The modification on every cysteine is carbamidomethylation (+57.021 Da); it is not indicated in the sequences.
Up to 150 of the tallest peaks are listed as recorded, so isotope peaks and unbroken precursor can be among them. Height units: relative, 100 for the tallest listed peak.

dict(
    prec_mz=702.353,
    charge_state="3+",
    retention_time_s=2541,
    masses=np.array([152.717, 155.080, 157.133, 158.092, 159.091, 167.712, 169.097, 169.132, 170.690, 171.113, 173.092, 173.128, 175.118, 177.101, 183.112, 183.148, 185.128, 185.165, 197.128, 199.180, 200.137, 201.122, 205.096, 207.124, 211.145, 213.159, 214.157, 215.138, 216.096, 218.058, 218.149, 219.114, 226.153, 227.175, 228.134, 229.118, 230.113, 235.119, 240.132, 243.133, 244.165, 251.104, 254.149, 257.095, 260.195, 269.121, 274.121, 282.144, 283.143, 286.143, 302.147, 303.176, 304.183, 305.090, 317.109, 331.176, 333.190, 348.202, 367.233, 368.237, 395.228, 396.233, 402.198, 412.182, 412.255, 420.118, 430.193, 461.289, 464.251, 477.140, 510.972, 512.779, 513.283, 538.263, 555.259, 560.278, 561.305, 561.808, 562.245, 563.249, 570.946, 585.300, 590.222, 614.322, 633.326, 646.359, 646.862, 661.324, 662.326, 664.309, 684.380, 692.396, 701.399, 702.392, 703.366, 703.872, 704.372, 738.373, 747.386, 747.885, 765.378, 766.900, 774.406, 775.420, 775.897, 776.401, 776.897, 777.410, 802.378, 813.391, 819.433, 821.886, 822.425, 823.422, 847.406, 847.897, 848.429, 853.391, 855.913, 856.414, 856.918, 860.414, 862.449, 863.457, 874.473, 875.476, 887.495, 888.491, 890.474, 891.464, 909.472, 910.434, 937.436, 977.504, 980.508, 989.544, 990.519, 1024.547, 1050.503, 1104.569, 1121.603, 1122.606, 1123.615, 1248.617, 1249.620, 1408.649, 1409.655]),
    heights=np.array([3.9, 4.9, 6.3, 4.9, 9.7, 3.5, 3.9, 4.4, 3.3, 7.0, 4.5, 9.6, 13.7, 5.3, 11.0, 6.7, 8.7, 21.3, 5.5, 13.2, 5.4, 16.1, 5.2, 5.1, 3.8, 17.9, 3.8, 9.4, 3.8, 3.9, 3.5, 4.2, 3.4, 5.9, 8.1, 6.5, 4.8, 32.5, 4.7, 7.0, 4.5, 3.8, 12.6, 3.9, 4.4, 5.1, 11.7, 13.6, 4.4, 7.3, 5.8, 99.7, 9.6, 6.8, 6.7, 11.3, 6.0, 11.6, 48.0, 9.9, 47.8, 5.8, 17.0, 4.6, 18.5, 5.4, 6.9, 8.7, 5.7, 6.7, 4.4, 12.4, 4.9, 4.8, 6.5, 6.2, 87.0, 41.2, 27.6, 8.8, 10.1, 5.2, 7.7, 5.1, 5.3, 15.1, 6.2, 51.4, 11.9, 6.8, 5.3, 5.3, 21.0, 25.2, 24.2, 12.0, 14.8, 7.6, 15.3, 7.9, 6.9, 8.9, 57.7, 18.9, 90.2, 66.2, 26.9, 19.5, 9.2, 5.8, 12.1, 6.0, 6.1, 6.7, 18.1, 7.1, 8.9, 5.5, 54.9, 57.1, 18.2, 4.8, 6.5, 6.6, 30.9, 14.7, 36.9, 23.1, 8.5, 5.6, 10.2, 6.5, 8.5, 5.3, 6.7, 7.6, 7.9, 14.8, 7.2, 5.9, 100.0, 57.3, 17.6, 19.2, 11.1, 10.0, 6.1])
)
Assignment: [Gln->pyro-Glu]-QGLLCGSDGLPHLIVSGDQR
Estimated probability: 99%
Alternative assignments: none found
Monoisotopic mass: 2104.0371 Da; Backbone bonds with an ion: 12 of 19; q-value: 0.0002; Observed mass: 2104.037 Da; Order not fixed by the main ion series: Q1-L3, S7-D8, G9-L10, V15-D18
Peak labels: y(1) = 175.118 | y(2) = 303.176 | y(6) = 661.324 | y(7) = 774.406 | y(8) = 887.495 | y(9) = 1024.547 | y(9)++ = 512.779 | y(10) = 1121.603 | y(10)++ = 561.305 | y(12)++ = 646.359 | y(14)++ = 747.386 | y(15)++ = 775.897 | y(16)++ = 855.913 | b(3) = 282.144 | b(4) = 395.228 | b(5) = 555.259 | y(1)-NH3 = 158.092 | y(10)-NH3 = 1104.569 | y(16)-NH3++ = 847.406 | a(3) = 254.149 | a(4) = 367.233 | int(GL) = 171.113 | int(LP-CO) = 183.148 | int(IV-CO) = 185.165 | int(LL-CO) = 199.180 | int(PH-CO) = 207.124 | int(LP) = 211.145 | int(IV) = 213.159 | int(CG) = 218.058 | int(LL) = 227.175 | int(PH) = 235.119 | int(LC) = 274.121 | int(CGS) = 305.090 | int(GSDG) = 317.109 | int(LPH) = 348.202 | int(CGSD) = 420.118 | int(LPHL) = 461.289 | y(2) isotope = 304.183 | a(4) isotope = 368.237 | b(4) isotope = 396.233 | y(9)++ isotope = 513.283 | y(10)++ isotope = 561.808 | y(12)++ isotope = 646.862 | y(6) isotope = 662.326 | y(14)++ isotope = 747.885 | y(15)++ isotope = 776.401 | y(15)++ 2nd isotope = 776.897 | y(16)++ isotope = 856.414 | y(16)++ 2nd isotope = 856.918 | y(8) isotope = 888.491 | y(10) isotope = 1122.606 | y(10) 2nd isotope = 1123.615

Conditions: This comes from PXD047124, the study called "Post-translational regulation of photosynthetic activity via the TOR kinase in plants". The sample is from Nicotiana benthamiana. Experimental condition: material: leaf; treatment: biotin labelling; time: 30 min; extract: streptavidin enrichment of biotinylated proteins. The digest was prepared with trypsin. These are HCD spectra acquired on Q Exactive.